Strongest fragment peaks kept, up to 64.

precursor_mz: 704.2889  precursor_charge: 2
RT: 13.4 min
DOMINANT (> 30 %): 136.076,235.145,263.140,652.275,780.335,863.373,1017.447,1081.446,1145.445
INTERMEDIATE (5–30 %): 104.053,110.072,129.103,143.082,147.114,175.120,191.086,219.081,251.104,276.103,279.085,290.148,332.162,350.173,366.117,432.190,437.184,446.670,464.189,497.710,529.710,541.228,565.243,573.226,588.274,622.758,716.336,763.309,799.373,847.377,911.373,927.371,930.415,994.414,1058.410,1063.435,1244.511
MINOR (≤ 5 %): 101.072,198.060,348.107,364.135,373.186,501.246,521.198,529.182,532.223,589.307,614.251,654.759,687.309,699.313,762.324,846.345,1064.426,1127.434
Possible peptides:
* VYSMM(ox)QSQM(ox)DR (0.98)
Theoretical neutral mass: 1406.5629 Da
Backbone bonds with an ion: 10 of 10
Neutral mass: 1406.563 Da
Residues whose order the peaks leave open: none
Marked peaks: immonium Q = 101.072 | immonium M = 104.053 | immonium Y = 136.076 | y1 = 175.120 | internal-SM-28 = 191.086 | internal-SM = 219.081 | a2 = 235.145 | internal-YS = 251.104 | b2 = 263.140 | internal-M(ox)Q = 276.103 | internal-MM(ox) = 279.085 | y2 = 290.148 | b3-18 = 332.162 | internal-SMM(ox)-18 = 348.107 | b3 = 350.173 | internal-SMM(ox) = 366.117 | y3-64 = 373.186 | y7-64^2+ = 432.190 | y3 = 437.184 | y7^2+ = 464.189 | y8-64^2+ = 497.710 | y4-64 = 501.246 | y8-17^2+ = 521.198 | internal-YSMM(ox) = 529.182 | y8^2+ = 529.710 | y9-64^2+ = 541.228 | y4 = 565.243 | y9^2+ = 573.226 | y5-64 = 588.274 | y10-64^2+ = 622.758 | y5 = 652.275 | y10^2+ = 654.759 | y6-64 = 716.336 | y6-18 = 762.324 | y6-17 = 763.309 | y6 = 780.335 | y7-64 = 863.373 | y7 = 927.371 | y8-64 = 994.414 | y8 = 1058.410 | y9-64 = 1081.446 | y9-18 = 1127.434 | y9 = 1145.445 | y10-64 = 1244.511

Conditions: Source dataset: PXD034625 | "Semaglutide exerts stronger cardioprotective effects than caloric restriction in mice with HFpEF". The material is from Mus musculus. Proteins from plasma digested with trypsin, peptides fractionated offline (Dionex Ultimate 3000), separated by Easy-nLC 1200 and measured on Orbitrap Exploris 480 or Q Exactive HF; DDA library runs, DIA for samples. Sample conditions: material: blood plasma. Peptides were produced with trypsin as the protease. The experiment used HCD for fragmentation.